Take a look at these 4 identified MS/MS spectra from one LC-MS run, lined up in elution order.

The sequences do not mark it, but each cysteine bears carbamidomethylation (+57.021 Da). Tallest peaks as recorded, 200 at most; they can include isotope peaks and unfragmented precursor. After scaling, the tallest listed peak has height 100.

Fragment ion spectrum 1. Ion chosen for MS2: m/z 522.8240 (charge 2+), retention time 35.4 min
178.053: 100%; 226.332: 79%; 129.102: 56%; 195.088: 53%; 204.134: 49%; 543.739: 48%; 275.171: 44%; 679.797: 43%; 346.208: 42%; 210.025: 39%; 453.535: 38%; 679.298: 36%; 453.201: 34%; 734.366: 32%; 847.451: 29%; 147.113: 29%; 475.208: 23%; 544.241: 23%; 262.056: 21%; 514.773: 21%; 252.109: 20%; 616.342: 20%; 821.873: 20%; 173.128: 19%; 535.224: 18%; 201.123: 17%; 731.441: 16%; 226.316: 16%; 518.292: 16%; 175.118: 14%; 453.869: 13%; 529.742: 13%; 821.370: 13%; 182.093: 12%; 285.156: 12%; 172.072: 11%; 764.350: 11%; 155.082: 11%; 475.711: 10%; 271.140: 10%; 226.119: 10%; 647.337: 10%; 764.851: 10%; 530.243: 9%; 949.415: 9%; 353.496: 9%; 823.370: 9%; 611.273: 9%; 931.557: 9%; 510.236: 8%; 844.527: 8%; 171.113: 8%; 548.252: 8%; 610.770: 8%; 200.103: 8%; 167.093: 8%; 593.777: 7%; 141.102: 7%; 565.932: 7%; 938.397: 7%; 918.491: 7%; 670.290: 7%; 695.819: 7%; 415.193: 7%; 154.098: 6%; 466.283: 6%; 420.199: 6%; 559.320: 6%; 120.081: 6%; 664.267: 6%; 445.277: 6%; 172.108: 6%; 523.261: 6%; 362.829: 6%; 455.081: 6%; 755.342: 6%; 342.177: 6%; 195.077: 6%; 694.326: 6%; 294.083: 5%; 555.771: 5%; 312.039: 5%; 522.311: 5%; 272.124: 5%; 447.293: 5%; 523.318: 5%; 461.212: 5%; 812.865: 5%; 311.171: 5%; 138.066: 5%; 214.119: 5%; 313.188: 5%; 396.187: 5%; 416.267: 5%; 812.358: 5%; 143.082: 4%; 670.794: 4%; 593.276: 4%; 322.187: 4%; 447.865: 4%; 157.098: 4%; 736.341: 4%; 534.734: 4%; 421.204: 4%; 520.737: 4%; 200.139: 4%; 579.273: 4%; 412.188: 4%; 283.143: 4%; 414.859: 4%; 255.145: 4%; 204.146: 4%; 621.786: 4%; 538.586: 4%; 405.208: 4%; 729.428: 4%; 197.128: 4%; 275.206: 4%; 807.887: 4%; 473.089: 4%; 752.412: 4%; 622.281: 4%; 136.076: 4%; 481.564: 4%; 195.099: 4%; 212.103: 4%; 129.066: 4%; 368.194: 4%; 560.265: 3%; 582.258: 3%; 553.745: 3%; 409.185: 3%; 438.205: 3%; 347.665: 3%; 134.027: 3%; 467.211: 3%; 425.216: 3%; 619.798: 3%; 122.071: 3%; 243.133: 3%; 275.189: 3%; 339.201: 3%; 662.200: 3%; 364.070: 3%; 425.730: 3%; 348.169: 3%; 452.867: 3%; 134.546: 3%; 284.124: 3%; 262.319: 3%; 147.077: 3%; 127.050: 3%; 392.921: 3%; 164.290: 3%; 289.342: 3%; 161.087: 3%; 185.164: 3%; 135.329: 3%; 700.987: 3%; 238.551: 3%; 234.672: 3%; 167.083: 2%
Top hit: LSIGNITAKK
Confidence: fairly confident
PTMs: none; Formula: C46H85N13O14; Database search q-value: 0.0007; Protein: Adaptin ear-binding coat-associated protein 1 (Necap1, P69682); Protein's organism: Rattus norvegicus; Observed mass: 1043.633 Da
Peak annotations:
y1-H2O 129.102
y1 147.113
a2 173.128
b2 201.123
y7 731.441
y9 931.557
y8 844.527
y9++ 466.283
y4 447.293
y2 275.206
Apparently also in the isolation window: HGGPADEERHVGDLGNVAAGK (4+, m/z 522.26): b2 195.088, y2 204.134, b3 252.109, y3 275.171, y4 346.208, b5 420.199, y5 445.277, b6 535.224, y6 559.320, y7 616.342, b7 664.267, y8 729.428, b9 949.415

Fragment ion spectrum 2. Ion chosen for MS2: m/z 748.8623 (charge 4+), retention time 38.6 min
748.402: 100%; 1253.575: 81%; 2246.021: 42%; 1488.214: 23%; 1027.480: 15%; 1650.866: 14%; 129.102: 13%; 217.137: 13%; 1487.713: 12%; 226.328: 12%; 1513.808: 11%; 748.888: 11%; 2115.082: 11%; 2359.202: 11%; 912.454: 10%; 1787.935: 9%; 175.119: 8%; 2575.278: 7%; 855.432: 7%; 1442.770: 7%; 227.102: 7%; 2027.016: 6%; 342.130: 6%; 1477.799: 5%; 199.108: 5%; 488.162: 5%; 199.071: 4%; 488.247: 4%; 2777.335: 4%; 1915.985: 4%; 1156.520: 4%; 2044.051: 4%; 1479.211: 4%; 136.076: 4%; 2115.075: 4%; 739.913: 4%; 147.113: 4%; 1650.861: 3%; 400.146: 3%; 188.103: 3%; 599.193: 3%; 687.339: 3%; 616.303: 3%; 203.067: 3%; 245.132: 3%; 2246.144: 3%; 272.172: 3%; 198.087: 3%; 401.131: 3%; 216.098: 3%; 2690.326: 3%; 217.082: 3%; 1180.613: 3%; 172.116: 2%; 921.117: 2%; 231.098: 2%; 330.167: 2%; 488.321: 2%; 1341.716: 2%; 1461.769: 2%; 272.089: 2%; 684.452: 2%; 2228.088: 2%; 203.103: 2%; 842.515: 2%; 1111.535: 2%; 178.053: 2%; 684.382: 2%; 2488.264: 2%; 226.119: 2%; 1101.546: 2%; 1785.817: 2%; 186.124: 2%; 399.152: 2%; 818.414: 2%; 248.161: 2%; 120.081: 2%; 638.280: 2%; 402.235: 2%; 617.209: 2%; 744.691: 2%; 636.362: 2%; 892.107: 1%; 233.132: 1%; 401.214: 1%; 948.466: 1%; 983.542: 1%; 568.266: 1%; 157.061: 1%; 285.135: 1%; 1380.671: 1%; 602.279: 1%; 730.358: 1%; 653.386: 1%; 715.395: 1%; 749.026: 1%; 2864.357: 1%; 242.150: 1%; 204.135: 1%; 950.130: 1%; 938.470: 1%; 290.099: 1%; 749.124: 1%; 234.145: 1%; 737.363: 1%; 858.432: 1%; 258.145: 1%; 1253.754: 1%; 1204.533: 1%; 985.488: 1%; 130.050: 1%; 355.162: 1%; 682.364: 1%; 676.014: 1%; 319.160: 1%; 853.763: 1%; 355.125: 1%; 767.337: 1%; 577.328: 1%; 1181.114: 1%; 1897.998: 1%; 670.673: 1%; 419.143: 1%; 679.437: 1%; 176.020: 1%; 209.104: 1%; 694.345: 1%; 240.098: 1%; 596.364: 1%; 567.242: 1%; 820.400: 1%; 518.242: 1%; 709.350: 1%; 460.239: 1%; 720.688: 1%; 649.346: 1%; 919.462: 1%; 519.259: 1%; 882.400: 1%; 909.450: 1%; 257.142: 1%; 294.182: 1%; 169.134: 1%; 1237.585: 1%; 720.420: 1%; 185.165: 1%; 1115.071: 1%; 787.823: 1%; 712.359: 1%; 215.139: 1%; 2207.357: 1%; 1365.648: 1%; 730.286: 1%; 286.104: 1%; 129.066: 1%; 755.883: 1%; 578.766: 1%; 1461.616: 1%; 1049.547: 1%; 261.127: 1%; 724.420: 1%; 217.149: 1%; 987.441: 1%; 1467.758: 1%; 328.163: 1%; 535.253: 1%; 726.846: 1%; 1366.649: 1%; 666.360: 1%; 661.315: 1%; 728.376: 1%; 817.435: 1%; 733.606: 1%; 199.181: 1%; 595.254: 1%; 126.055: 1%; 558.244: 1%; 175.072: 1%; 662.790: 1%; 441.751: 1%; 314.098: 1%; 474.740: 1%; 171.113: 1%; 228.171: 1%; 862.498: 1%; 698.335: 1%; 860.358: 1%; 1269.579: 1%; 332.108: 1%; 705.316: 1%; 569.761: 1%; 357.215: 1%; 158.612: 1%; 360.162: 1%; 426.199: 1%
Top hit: QSSDSELMAQQHHATSTGLTSAAGPARPR
Confidence: confident
PTMs: none; Formula: C121H198N42O45S; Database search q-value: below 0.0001; Observed mass: 2991.420 Da
Peak annotations:
y17 1650.866
y16 1513.808
y21 2115.082
y23 2359.202
y18 1787.935
y1 175.119
y25 2575.278
y15 1442.770
y20-NH3 2027.016
b5-NH3 488.162
b2-NH3 199.071
y27 2777.335
y19 1915.985
y20 2044.051
b4-H2O 400.146
a2 188.103
y22 2246.144
y2 272.172
b2-H2O 198.087
b4-NH3 401.131
b2 216.098
y26 2690.326
int SEL 330.167
y14 1341.716
int SSD-H2O 272.089
y22-H2O 2228.088
y24 2488.264
int AGP 226.119
b6-NH3 617.209
y6-NH3 636.362
y10 983.542
y27-NH3++ 1380.671
y6 653.386
y28 2864.357
int SSD 290.099
y12++ 577.328
y19-H2O 1897.998
int SDSE 419.143
y5 596.364
b7-NH3 730.286
b3-NH3 286.104
b13-H2O 1461.616
y7 724.420
int AQQ 328.163
y17-NH3++ 817.435
b12-H2O++ 662.790
y9++ 441.751
int DSE-H2O 314.098
int DSE 332.108

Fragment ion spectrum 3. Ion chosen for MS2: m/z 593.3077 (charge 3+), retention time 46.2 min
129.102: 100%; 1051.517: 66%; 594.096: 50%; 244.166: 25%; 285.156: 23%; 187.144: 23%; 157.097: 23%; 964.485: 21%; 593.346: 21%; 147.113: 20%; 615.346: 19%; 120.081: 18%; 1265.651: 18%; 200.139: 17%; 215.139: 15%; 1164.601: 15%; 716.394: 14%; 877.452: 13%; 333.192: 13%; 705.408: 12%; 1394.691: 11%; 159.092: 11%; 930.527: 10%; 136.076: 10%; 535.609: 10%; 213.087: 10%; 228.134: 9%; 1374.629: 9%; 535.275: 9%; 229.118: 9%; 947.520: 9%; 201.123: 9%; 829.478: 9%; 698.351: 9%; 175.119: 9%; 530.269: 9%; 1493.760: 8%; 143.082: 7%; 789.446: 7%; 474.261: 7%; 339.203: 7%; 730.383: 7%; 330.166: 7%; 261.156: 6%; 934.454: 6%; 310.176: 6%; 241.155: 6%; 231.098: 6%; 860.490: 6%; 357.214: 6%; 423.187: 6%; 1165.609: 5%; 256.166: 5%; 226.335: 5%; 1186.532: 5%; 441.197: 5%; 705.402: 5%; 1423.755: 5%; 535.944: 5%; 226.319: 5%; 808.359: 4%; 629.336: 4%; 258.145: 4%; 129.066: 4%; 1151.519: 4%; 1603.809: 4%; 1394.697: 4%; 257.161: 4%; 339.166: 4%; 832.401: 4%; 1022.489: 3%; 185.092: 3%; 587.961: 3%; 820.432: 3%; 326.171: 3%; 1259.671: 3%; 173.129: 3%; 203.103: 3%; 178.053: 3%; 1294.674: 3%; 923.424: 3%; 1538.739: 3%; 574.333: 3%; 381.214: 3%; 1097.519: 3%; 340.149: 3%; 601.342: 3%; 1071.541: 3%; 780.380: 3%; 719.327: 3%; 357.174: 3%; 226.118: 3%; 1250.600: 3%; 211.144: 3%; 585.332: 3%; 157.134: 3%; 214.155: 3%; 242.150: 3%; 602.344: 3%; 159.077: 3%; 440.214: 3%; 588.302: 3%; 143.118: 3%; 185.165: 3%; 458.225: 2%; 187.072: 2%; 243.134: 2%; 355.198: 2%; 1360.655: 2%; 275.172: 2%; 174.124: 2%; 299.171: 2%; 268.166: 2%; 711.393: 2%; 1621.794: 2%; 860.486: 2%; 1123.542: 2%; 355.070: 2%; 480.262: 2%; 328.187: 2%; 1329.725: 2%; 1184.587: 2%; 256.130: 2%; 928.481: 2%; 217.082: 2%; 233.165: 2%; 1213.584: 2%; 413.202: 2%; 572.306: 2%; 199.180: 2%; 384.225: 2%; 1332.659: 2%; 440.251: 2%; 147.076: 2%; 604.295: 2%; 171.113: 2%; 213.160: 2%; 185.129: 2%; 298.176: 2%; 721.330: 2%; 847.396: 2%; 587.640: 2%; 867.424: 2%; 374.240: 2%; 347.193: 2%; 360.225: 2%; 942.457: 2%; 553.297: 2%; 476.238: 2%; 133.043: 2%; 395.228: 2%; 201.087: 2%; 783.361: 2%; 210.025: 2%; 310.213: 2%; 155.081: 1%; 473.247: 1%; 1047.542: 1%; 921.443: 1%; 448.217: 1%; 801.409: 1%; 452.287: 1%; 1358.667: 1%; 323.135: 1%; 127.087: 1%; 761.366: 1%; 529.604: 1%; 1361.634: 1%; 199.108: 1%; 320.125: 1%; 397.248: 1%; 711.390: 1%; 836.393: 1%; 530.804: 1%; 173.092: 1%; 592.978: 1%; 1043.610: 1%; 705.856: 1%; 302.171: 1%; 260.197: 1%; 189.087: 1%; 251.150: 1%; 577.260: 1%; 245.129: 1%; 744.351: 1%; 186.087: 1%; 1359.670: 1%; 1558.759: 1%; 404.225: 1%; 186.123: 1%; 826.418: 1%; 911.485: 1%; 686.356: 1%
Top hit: GVQVETISSGDGRTFPK
Confidence: confident
PTMs: none; Formula: C76H124N22O27; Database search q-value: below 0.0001; Protein: Peptidyl-prolyl cis-trans isomerase FKBP1A (Fkbp1a, Q62658); Protein's organism: Rattus norvegicus; Observed mass: 1776.901 Da
Peak annotations:
a2 129.102
y10 1051.517
y2 244.166
b3 285.156
int TI-CO 187.144
b2 157.097
y9 964.485
y1 147.113
Imm-F 120.081
y12 1265.651
int VQ-CO 200.139
int TI 215.139
y11 1164.601
y8 877.452
y13 1394.691
int ET-H2O 213.087
int VQ 228.134
int VE 229.118
int IS 201.123
y14 1493.760
int VET 330.166
int ET 231.098
y11 13C 1165.609
y6 705.402
y15-H2O 1603.809
a3 257.161
y7 820.432
int IS-CO 173.129
int ET-CO 203.103
int QVET 458.225
b4 384.225
int TIS 302.171
int FP 245.129

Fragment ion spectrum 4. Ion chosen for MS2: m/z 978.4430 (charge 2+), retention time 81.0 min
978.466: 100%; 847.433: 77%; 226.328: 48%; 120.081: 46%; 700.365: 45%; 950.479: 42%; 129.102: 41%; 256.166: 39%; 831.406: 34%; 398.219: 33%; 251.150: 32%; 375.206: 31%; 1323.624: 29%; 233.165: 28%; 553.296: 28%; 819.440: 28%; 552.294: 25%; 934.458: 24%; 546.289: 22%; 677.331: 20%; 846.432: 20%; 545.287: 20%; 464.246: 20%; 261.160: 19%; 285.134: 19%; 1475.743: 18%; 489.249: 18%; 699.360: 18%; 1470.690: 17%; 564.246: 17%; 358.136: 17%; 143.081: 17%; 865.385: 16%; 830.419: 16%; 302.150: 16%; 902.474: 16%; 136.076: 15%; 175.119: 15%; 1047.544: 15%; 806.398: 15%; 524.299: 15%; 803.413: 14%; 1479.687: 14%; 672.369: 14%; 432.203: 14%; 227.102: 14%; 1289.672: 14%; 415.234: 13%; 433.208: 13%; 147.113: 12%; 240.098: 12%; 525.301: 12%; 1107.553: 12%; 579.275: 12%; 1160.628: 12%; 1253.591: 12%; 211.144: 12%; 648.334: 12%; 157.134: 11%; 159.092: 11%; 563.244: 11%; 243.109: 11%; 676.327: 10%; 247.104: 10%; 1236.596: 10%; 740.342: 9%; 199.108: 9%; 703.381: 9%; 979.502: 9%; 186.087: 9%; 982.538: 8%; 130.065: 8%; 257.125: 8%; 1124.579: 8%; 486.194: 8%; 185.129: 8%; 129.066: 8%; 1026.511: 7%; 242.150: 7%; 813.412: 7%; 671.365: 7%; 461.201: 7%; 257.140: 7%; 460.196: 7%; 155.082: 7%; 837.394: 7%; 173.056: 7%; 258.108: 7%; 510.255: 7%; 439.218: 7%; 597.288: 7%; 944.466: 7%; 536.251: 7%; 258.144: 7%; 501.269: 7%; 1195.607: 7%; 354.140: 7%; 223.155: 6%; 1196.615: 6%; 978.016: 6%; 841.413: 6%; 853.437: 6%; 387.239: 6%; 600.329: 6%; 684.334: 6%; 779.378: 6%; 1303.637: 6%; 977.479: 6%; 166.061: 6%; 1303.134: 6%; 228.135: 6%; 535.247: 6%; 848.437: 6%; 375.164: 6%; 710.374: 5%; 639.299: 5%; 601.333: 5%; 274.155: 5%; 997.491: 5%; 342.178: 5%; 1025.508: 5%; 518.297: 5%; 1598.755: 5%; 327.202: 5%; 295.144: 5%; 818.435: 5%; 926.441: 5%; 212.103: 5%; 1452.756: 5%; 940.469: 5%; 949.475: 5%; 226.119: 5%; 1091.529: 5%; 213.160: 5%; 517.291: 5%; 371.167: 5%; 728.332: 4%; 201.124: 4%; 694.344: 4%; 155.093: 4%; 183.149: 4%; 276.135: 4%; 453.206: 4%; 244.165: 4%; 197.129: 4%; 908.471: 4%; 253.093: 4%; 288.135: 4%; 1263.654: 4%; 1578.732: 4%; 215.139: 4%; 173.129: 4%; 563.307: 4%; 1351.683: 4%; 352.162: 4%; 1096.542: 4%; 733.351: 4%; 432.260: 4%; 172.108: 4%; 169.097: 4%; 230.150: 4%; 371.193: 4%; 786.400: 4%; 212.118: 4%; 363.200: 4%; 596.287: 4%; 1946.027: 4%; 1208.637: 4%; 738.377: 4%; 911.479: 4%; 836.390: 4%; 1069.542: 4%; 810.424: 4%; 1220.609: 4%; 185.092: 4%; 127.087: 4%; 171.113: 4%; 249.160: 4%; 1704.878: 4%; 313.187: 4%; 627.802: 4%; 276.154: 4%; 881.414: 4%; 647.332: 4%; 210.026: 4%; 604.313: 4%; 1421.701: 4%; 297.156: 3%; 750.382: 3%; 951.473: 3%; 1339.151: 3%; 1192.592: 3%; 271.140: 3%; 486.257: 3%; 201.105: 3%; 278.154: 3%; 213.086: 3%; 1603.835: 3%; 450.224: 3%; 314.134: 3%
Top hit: DGGQQFSEEFQTLNPMK
Confidence: fairly confident
PTMs: none; Formula: C84H126N22O30S; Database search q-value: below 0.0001; Protein: Maleylacetoacetate isomerase (Gstz1, P57113); Protein's organism: Rattus norvegicus; Observed mass: 1954.871 Da
Peak annotations:
Imm-F 120.081
y1-H2O 129.102
y3 375.206
y11 1323.624
y4 489.249
y12 1470.690
b4 358.136
y1 147.113
y9 1107.553
y10 1236.596
y6 703.381
b5 486.194
b2 173.056
y13 1598.755
y2 278.154

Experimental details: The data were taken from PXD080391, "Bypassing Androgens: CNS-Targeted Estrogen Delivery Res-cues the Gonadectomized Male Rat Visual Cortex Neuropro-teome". The sample was sourced from Rattus norvegicus. Digestion protease: trypsin. The data come from Orbitrap Exploris 480.